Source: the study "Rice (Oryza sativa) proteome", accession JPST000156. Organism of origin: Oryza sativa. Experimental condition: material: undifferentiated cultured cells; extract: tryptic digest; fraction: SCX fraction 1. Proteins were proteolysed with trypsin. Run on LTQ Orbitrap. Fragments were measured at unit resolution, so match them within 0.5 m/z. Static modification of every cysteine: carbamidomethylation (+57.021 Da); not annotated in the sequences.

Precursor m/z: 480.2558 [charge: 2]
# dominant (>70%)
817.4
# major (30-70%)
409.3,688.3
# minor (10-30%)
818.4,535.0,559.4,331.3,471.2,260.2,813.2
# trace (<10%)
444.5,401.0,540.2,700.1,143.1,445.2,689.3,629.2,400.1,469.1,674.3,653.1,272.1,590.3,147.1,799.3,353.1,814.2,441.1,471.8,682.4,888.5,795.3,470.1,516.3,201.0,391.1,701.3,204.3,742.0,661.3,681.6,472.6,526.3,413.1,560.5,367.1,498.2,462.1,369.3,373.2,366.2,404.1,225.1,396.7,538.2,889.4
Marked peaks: 147.1 y1 +K, 260.2 y2 +L, 331.3 y3 +A, 559.4 y5 +DL, 688.3 y6 +E, 817.4 y7 +E, 409.3 y7++, 888.5 y8 +A, 143.1 b2 +AA, 272.1 b3 +E, 401.0 b4 +E, 516.3 b5 +D, 629.2 b6 +L, 700.1 b7 +A, 813.2 b8 +L, 799.3 y7-H2O, 682.4 b7-H2O, 795.3 b8-H2O, 444.5 y4 or y8++, 471.2 prec-H2O++, 560.5 y5 iso1, 689.3 y6 iso1, 701.3 b7 iso1, 814.2 b8 iso1, 818.4 y7 iso1, 889.4 y8 iso1
Peptide call: AAEEDLALK
Match confidence: 0.99
Elemental formula: C41H70N10O16; Calculated mass: 958.4971 Da; Precursor mass error: -0.1 ppm; Bonds covered: 8 of 8; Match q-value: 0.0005; Residues the ladder does not order: none